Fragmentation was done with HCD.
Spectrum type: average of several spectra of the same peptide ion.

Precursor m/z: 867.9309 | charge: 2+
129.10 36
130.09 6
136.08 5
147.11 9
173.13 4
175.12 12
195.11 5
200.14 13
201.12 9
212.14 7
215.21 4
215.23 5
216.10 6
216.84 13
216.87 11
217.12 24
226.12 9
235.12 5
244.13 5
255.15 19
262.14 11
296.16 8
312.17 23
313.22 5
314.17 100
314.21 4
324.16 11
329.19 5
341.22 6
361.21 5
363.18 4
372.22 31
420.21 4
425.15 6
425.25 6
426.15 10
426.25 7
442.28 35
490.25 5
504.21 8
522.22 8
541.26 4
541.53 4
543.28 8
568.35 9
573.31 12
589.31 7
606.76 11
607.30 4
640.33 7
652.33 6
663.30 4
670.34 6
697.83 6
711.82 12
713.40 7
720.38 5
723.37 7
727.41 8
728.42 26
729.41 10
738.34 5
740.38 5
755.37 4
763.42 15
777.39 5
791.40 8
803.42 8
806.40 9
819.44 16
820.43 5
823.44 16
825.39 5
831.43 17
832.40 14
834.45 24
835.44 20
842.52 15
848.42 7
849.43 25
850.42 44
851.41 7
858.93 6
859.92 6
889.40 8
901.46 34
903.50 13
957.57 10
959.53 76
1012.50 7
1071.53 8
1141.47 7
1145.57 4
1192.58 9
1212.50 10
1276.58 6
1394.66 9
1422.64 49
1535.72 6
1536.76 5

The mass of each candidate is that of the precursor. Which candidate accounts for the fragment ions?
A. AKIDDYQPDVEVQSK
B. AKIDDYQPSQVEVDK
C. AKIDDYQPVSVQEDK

Best fit: B
Looking at matched b and y ions, we get 11 for A, 14 for B and 11 for C.

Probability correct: 99%
Ions assigned:
| m/z | ion |
|---|---|
| 1422.64 | y12 |
| 129.10 | y1-H2O |
| 901.46 | y8 |
| 832.40 | y14 2+ |
| 200.14 | b2 |
| 711.82 | y12 2+ |
| 262.14 | y2 |
| 147.11 | y1 |
| 1192.58 | y10 |
| 543.28 | b5 |
| 589.31 | y5 |
| 1012.50 | y9-NH3 |
| 130.09 | y1-NH3 |
| 1535.72 | y13 |
| 858.93 | prec-H2O 2+ |
| 313.22 | b3 |
| 136.08 | imm(Y) |
| 361.21 | y3 |
| 490.25 | y4 |
| 244.13 | y2-H2O |